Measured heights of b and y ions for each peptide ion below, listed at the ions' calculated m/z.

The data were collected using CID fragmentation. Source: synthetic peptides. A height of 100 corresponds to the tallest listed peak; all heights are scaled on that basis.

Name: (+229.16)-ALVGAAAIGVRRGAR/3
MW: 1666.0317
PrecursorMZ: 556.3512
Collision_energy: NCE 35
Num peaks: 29
175.12 11 y1
230.14 31 y4++
301.21 26 b1
303.18 14 y3
386.24 6 y7++
414.29 29 b2
442.78 3 y8++
459.28 11 y4
478.30 9 y9++
513.36 29 b3
549.34 6 y11++
570.38 20 b4
577.85 11 y12++
604.89 31 b11++
615.38 6 y5
627.38 34 y13++
641.42 40 b5
682.94 49 b12++
683.92 71 y14++
711.45 31 b13++
712.46 57 b6
714.45 6 y6
746.97 100 b14++
771.47 6 y7
783.49 57 b7
896.58 9 b8
953.60 6 b9
955.59 6 y9
1052.67 6 b10

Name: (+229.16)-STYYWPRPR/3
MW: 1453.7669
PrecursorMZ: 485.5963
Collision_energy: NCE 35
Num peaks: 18
175.12 8 y1
263.17 21 y4++
272.17 14 y2
317.20 2 b1
356.21 15 y5++
418.25 12 b2
428.27 5 y3
437.74 11 y6++
519.27 4 y7++
525.33 59 y4
569.79 10 y8++
581.31 61 b3
592.31 11 b7++
640.83 17 b8++
711.40 7 y5
744.38 100 b4
874.47 2 y6
930.46 8 b5

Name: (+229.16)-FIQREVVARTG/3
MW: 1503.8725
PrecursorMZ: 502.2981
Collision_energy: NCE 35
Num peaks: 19
177.09 7 y2
252.15 3 y5++
333.19 15 y3
366.21 2 y7++
377.24 19 b1
387.74 83 b4++
404.23 34 y4
444.26 25 y8++
452.27 47 b5++
490.32 80 b2
508.29 8 y9++
551.33 64 b7++
564.83 24 y10++
586.85 100 b8++
602.36 54 y6
618.38 36 b3
715.43 3 b10++
731.40 56 y7
887.51 5 y8

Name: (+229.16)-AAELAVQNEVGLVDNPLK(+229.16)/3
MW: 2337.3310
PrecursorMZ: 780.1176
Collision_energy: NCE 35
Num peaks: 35
301.21 7 b1
350.73 3 y4++
372.24 3 b2
376.28 51 y1
457.78 3 y6++
489.36 12 y2
501.29 7 b3
514.32 12 y7++
542.83 17 y8++
586.41 71 y3
592.37 12 y9++
614.37 22 b4
656.89 19 y10++
685.41 22 b5
700.46 37 y4
713.91 19 y11++
784.48 22 b6
815.48 100 y5
827.47 5 y13++
862.99 3 y14++
912.54 29 b7
914.55 27 y6
919.53 3 y15++
1019.57 2 y17++
1026.58 5 b8
1027.63 7 y7
1084.66 22 y8
1155.62 7 b9
1183.72 8 y9
1254.69 15 b10
1311.71 10 b11
1312.77 5 y10
1424.79 5 b12
1523.86 3 b13
1638.89 5 b14

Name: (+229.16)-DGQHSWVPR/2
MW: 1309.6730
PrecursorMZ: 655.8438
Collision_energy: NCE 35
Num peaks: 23
272.17 33 y2
334.17 8 b4++
345.20 79 b1
371.24 13 y3
377.69 28 b5++
391.21 2 y6++
402.22 14 b2
455.24 7 y7++
470.73 20 b6++
483.75 11 y8++
520.26 12 b7++
530.28 39 b3
557.32 21 y4
568.79 4 b8++
644.35 29 y5
667.34 20 b4
754.37 25 b5
781.41 37 y6
909.47 11 y7
940.45 34 b6
966.49 100 y8
1039.52 90 b7
1136.57 13 b8

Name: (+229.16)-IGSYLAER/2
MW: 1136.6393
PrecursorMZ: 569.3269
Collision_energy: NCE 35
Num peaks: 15
175.12 24 y1
244.65 1 y4++
304.16 3 y2
343.25 22 b1
375.20 5 y3
400.28 8 b2
487.31 10 b3
488.28 4 y4
650.37 31 b4
651.35 13 y5
738.38 14 y6
763.46 58 b5
795.40 84 y7
834.49 54 b6
963.53 100 b7

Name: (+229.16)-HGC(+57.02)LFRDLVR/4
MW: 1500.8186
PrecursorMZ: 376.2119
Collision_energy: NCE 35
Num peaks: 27
175.12 14 y1
184.12 53 b1++
212.63 9 b2++
269.16 1 y6+++
274.19 11 y2
292.64 16 b3++
306.86 1 y7+++
329.70 7 y5++
334.18 10 b6+++
349.19 7 b4++
360.20 10 y8+++
367.23 34 b1
387.27 16 y3
403.24 56 y6++
410.22 7 b8+++
422.72 2 b5++
424.25 9 b2
443.24 3 b9+++
459.78 100 y7++
502.30 9 y4
539.79 38 y8++
558.28 5 b7++
568.31 83 y9++
584.28 7 b3
614.83 14 b8++
664.36 1 b9++
697.37 2 b4

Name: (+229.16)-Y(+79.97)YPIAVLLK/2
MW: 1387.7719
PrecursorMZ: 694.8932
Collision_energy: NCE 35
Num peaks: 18
236.68 1 y4++
260.20 15 y2
272.20 4 y5++
328.74 3 y6++
373.28 37 y3
377.27 47 y7++
472.35 24 y4
473.20 32 b1
543.39 64 y5
636.26 55 b2
733.32 20 b3
753.52 13 y7
846.40 81 b4
916.59 9 y8
917.44 100 b5
1016.51 96 b6
1129.59 80 b7
1242.67 23 b8

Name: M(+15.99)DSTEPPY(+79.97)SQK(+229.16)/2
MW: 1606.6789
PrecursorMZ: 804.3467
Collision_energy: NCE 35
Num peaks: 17
263.07 3 b2
350.10 2 b3
376.28 3 y1
466.23 2 y5++
504.33 2 y2
514.75 36 y6++
580.19 24 b5
591.37 4 y3
629.80 1 y8++
673.32 3 y9++
730.83 1 y10++
774.30 3 b7
931.45 4 y5
1017.33 1 b8
1028.50 100 y6
1157.54 1 y7
1232.42 2 b10